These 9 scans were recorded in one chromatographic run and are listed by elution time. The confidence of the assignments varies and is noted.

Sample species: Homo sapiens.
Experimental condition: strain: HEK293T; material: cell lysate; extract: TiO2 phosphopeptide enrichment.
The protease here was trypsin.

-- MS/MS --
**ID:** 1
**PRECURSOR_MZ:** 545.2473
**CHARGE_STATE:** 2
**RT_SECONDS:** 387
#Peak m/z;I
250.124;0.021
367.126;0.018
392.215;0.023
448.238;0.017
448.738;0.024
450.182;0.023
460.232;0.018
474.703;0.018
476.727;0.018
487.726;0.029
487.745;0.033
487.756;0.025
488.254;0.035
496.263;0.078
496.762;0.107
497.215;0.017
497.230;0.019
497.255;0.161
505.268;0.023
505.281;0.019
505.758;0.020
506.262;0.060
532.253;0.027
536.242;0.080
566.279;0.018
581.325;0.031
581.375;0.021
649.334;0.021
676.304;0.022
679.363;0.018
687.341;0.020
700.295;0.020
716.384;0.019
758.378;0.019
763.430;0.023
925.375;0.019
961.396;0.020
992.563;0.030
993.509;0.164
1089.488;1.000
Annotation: y4 = 392.22 | y6 = 566.28 | y7 = 679.36 | b7-H3PO4 = 687.34 | b9-H2O = 925.38 | parent-H3PO4++ = 496.26 | parent-H2O++ = 536.24 | parent = 1089.49
Candidate: S[+79.9663]RSLSSSGTK - moderate, 65%; else SRS[+79.9663]LSSSGTK - very weak, 20%
The fragments leave the site open.
Protein: Eukaryotic translation initiation factor 2-alpha kinase 3 (EIF2AK3, Q9NZJ5)

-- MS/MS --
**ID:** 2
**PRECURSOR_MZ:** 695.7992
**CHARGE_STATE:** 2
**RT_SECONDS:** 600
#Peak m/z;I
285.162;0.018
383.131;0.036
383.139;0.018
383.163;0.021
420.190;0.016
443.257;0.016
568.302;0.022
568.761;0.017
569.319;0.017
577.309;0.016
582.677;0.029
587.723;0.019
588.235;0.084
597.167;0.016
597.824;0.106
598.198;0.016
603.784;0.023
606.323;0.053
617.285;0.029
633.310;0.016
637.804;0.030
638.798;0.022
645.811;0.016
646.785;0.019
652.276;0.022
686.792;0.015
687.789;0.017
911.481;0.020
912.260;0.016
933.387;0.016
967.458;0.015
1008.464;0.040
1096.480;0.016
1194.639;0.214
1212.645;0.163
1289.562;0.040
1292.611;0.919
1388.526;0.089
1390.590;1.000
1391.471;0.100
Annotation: y8 = 1008.46 | y9++ = 588.24 | y10++ = 652.28 | b3 = 383.13 | parent-H2O++ = 686.79 | parent = 1390.59
Candidate: SKS[+79.9663]PAS[+79.9663]VDRQR - strong, 85%
Mass error: +2.5 ppm
Protein: Serine/arginine-rich splicing factor 5 (SRSF5, Q13243)

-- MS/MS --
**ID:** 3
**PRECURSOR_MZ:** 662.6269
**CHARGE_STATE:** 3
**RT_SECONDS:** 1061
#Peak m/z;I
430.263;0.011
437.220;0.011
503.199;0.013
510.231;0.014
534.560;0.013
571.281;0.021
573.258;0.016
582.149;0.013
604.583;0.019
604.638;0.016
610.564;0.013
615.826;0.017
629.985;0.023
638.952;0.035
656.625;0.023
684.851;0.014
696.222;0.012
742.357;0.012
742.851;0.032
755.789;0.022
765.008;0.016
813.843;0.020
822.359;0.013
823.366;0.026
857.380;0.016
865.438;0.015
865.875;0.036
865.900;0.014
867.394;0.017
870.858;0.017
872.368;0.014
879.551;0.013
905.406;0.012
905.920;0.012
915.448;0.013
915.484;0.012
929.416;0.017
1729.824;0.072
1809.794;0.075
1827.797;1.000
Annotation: y4 = 430.26 | y14++ = 742.36 | y15++ = 822.36 | y16++ = 865.88 | y17 = 1827.80 | y18+++ = 638.95 | b5 = 503.20 | y15-NH3++ = 813.84 | y17-H3PO4 = 1729.82 | y17-H2O = 1809.79 | y17-H2O++ = 905.41 | parent-H2O+++ = 656.63
Candidate: ASPSC[+57.0215]SS[+79.9663]PTRDSSGVPVSK - very weak, 30%; else ASPSC[+57.0215]SSPTRDSSGVPVS[+79.9663]K - very weak, 15%; else ASPSC[+57.0215]SSPTRDSS[+79.9663]GVPVSK - very weak, 15%; else ASPSC[+57.0215]SSPTRDS[+79.9663]SGVPVSK - very weak, 15%
The fragments leave the site open.

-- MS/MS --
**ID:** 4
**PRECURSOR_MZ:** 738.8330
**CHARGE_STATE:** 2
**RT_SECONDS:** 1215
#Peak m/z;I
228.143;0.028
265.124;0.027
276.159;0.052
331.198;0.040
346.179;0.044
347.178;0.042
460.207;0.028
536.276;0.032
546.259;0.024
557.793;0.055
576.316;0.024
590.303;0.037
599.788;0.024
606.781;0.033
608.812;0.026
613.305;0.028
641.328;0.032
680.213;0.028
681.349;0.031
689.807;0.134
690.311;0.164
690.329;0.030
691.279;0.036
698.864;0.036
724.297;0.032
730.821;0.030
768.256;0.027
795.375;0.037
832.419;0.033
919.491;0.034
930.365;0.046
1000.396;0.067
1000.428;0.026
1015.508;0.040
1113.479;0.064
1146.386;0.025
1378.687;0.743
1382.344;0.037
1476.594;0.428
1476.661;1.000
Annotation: y2 = 276.16 | y8 = 1000.40 | y9 = 1113.48 | y10++ = 606.78 | b2 = 265.12 | b8 = 919.49 | y4-H3PO4 = 460.21 | y9-H3PO4 = 1015.51 | y10-H3PO4++ = 557.79 | b3-H2O = 346.18 | parent = 1476.66
Candidate: YTVLAENKS[+79.9663]DEK - strong, 90%
Mass error: -2.1 ppm
Protein: Splicing factor, suppressor of white-apricot homolog (SFSWAP, Q12872)

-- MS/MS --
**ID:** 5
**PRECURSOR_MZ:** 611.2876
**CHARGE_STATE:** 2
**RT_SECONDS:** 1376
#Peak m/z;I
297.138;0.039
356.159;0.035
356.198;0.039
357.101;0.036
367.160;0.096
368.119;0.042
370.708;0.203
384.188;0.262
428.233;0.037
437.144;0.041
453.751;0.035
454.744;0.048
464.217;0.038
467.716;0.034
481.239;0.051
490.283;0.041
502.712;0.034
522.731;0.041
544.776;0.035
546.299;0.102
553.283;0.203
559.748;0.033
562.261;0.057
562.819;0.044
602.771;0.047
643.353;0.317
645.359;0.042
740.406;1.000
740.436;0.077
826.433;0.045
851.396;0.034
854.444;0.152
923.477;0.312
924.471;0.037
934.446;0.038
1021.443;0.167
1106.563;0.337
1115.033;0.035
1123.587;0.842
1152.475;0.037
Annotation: y5 = 546.30 | y6 = 643.35 | y7 = 740.41 | y7++ = 370.71 | y8 = 854.44 | y9 = 1021.44 | b3 = 368.12 | y9-H3PO4 = 923.48 | y9-NH3++ = 502.71 | b4-H3PO4 = 384.19 | b5-H3PO4 = 481.24 | parent-NH3++ = 602.77
Candidate: SIS[+79.9663]NPPGSNLR - very strong, 98%
Mass error: +4.6 ppm
Protein: Serine/threonine-protein kinase WNK1 (WNK1, Q9H4A3)

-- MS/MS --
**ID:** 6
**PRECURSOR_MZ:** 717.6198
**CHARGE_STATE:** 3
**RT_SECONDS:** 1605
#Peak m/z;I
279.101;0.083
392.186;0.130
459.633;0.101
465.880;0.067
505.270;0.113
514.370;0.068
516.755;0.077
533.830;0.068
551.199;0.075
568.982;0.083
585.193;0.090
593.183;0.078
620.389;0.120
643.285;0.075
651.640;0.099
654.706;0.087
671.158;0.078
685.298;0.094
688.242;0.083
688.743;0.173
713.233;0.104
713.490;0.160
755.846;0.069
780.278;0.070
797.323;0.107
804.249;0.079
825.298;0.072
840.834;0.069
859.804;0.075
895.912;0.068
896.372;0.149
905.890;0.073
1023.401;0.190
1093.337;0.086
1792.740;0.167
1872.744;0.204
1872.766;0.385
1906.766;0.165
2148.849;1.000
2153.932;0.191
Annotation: y13++ = 780.28 | y16 = 1872.74 | b2 = 279.10 | b3 = 392.19 | b4 = 505.27 | b17-H3PO4 = 1906.77
Candidate: DYLLSES[+79.9663]EDEGDNDGERK - moderate, 70%; else DYLLS[+79.9663]ESEDEGDNDGERK - very weak, 15%
The fragments leave the site open.
Protein: U3 small nucleolar RNA-associated protein 14 homolog A (UTP14A, Q9BVJ6)

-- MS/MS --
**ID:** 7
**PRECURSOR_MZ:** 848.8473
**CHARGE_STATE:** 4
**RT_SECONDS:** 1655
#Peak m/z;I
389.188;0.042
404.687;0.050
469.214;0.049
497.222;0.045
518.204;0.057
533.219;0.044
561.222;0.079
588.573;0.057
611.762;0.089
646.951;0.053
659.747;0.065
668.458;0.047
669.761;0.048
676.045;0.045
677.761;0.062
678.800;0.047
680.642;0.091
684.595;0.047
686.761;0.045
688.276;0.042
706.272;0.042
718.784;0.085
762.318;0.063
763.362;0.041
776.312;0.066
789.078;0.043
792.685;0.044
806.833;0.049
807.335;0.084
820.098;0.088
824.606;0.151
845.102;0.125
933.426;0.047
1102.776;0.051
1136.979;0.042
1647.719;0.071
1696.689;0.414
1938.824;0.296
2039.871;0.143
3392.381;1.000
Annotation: y9++ = 533.22 | y14++ = 806.83 | y17 = 1938.82 | y17+++ = 646.95 | y18 = 2039.87 | y18+++ = 680.64 | b10++ = 561.22 | b14++ = 776.31 | b8-H3PO4++ = 404.69 | b13-H3PO4++ = 678.80 | b13-H2O++ = 718.78 | parent++ = 1696.69 | parent = 3392.38 | y14++ isotope = 807.34
Candidate: TNS[+79.9663]DSALHQSTMTPTQPESFSSGS[+79.9663]QDVHQK - very weak, 10%; else TNSDS[+79.9663]ALHQSTMTPTQPESFSSGS[+79.9663]QDVHQK - very weak, 10%; else TNS[+79.9663]DSALHQSTMTPTQPESFSS[+79.9663]GSQDVHQK - very weak, 5%; else T[+79.9663]NSDSALHQSTMTPTQPESFSSGS[+79.9663]QDVHQK - very weak, 5%
The fragments leave the site open.

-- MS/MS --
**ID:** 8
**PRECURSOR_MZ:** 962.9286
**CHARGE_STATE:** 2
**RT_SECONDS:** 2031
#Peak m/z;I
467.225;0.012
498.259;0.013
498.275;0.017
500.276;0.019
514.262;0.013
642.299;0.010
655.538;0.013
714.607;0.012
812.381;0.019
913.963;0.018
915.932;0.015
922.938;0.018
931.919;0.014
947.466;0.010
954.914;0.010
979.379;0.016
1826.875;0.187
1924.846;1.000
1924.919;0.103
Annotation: y4 = 498.28 | y7 = 812.38 | y8 = 979.38 | parent = 1924.85
Candidate: [+42.0106]-AATDLERFS[+79.9663]NAEPEPR - weak, 55%

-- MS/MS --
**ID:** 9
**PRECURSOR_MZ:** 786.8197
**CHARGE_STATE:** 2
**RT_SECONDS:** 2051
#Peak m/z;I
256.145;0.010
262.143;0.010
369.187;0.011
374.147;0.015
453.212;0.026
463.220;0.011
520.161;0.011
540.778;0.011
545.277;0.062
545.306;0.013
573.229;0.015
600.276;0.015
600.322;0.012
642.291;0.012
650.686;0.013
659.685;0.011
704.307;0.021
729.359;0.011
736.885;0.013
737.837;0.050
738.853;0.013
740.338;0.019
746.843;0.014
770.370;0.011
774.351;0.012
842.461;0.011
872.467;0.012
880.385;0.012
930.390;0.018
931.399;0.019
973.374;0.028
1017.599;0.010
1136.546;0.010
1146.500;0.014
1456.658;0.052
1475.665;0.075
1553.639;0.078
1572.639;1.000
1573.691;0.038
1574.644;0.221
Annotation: y2 = 262.14 | y4 = 545.28 | y8 = 973.37 | b4 = 453.21 | b5 = 600.28 | b7 = 774.35 | b9-H3PO4 = 930.39 | parent-H3PO4++ = 737.84 | b9-H3PO4 isotope = 931.40
Candidate: HSDLFSSSS[+79.9663]PWDK - moderate, 65%; else HSDLFSSS[+79.9663]SPWDK - very weak, 20%
The fragments leave the site open.